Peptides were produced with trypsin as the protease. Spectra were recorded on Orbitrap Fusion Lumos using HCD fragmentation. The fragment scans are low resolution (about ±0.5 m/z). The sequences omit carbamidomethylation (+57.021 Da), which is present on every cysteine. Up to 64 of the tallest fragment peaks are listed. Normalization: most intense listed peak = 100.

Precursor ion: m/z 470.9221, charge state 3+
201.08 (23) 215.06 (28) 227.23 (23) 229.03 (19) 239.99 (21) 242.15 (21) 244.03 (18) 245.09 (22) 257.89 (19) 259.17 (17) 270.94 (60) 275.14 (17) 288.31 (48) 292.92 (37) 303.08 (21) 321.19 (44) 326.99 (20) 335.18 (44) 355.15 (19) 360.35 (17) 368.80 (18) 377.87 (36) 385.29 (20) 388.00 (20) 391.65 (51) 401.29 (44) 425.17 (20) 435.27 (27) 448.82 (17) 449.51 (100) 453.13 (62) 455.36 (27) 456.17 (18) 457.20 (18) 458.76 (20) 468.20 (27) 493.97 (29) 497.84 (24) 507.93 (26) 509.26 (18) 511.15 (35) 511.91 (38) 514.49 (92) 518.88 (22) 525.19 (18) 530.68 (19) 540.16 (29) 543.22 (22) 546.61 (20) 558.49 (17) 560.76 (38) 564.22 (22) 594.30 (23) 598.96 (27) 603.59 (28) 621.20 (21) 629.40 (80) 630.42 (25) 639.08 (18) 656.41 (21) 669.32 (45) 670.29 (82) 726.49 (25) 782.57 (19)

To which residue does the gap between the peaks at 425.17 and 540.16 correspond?
The gap equals 114.99 and corresponds to aspartate (D), which has a residue mass of 115.03.

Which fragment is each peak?
y2 +IR	288.31
y3 +L	401.29
y4 +I	514.49
y5 +D	629.40
y8++ +DEL	493.97
b3 +MRH	425.17
b4 +D	540.16
b4++	270.94
b5 +E	669.32
b5++	335.18
b6++ +L	391.65
b7++ +D	449.51
y5 13C	630.42

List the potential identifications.
MRHDELDILIR (99%)

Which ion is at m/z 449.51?
m/z 449.51: b7++, the first 7 residues (MRHDELD), charge 2+.

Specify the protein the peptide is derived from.
PARP-type domain-containing protein (CELE_K07C5.3, Q21275), residues 301 to 311.

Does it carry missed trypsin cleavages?
1, on the C-terminal side of R2.